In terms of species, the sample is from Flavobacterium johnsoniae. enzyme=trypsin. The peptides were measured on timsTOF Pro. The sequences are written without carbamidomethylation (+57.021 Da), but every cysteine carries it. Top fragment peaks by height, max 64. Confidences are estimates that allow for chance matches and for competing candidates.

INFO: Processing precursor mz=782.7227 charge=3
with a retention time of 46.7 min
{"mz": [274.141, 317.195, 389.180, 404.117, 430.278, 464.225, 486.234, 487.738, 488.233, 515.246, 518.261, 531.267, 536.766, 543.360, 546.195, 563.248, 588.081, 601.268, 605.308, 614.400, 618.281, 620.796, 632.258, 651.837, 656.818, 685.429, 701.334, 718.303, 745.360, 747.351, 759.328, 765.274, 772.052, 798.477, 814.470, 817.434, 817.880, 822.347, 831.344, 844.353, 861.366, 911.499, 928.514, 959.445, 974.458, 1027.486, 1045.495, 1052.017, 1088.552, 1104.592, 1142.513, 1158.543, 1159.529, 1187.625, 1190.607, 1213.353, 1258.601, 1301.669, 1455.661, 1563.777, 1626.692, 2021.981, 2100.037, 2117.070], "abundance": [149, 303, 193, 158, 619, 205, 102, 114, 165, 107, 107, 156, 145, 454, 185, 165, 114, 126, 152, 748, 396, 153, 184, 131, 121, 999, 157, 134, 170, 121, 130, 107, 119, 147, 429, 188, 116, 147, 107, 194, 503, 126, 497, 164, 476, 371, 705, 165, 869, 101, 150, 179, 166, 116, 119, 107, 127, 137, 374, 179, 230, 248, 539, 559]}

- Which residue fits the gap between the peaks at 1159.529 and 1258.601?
  The interval measures 99.072 and matches valine (V), residue mass 99.068.

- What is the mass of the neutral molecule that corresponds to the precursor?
  The m/z less the proton mass (1.00728), all multiplied by 3, is 2345.146 Da.

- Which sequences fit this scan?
  QTPGFSGADIANVCNEAALIAAR (prob. 0.99)

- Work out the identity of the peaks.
  317.195 y(3) | 389.180 internal PGFS | 430.278 y(4) | 543.360 y(5) | 601.268 b(6)-NH3 | 614.400 y(6) | 618.281 b(6) | 685.429 y(7) | 814.470 y(8) | 844.353 b(9)-NH3 | 861.366 b(9) | 911.499 y(9)-NH3 | 928.514 y(9) | 974.458 b(10) | 1027.486 b(11)-H2O | 1045.495 b(11) | 1088.552 y(10) | 1142.513 b(12)-NH3 | 1159.529 b(12) | 1187.625 y(11) | 1258.601 b(13) | 1301.669 y(12) | 2100.037 y(21)-NH3 | 2117.070 y(21)

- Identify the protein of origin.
  ATP-dependent zinc metalloprotease FtsH (ftsH, A0A1J7BSN8), residues 393 to 415.

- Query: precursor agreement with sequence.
  The theoretical m/z is 782.7217, which gives an error of +1.2 ppm.

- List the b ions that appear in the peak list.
  b6, b9, b10, b11, b12 and b13.